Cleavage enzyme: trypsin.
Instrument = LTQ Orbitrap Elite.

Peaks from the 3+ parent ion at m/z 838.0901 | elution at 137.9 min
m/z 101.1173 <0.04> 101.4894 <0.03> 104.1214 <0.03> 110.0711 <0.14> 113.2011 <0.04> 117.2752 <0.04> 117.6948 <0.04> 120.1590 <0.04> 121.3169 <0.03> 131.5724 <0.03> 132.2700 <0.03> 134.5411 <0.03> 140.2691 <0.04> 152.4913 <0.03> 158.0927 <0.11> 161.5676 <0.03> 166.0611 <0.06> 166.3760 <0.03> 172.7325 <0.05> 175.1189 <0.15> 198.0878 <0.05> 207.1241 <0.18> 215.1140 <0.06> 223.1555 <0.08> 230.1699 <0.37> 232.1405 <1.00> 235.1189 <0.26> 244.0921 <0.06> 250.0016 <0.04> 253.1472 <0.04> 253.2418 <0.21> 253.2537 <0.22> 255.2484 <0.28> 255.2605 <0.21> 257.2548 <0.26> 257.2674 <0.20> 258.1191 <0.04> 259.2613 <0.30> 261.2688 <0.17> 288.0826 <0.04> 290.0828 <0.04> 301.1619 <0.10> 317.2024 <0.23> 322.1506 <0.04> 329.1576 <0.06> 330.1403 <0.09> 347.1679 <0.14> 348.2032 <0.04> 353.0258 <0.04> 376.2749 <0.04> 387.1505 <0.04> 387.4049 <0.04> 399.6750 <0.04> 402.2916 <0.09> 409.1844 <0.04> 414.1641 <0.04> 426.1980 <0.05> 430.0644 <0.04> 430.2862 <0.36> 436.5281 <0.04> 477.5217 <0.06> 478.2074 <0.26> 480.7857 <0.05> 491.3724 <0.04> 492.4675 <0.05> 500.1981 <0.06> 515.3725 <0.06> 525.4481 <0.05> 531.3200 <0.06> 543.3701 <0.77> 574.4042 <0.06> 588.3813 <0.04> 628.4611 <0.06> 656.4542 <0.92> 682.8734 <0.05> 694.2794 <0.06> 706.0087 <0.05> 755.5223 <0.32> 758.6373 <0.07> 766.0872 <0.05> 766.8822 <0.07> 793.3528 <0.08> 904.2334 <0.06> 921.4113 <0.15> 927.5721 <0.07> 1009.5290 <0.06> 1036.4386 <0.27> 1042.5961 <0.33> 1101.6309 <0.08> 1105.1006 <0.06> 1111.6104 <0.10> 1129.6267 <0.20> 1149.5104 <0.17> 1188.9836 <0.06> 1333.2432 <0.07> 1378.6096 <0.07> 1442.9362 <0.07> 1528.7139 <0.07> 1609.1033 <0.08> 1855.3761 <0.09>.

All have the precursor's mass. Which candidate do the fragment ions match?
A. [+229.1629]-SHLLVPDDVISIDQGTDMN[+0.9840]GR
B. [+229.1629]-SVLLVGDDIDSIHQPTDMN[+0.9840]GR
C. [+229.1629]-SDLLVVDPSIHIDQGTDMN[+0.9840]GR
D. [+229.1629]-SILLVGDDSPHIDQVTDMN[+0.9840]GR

[+229.1629]-SILLVGDDSPHIDQVTDMN[+0.9840]GR, candidate D. How many b and y ions does each candidate match? 6 for A, 6 for B, 6 for C and 17 for D.

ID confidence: near certain, 99%
Fragment annotation: imm. H 110.0711; y1-NH3 158.0927; y1 175.1189; internal PH-CO 207.1241; y2-NH3 215.1140; tag ion 230.1699; y2 232.1405; internal PH 235.1189; internal DQ 244.0921; internal GDD 288.0826; b1 317.2024; internal SPH 322.1506; y3-H2O 329.1576; y3-NH3 330.1403; y3 347.1679; internal PHI 348.2032; internal VGDD 387.1505; a2 402.2916; b2 430.2862; y4 478.2074; a3 515.3725; b3 543.3701; a4 628.4611; b4 656.4542; y6 694.2794; b5 755.5223; y7 793.3528; y8 921.4113; b7 927.5721; y9 1036.4386; b8 1042.5961; a9 1101.6309; b9-H2O 1111.6104; b9 1129.6267; y10 1149.5104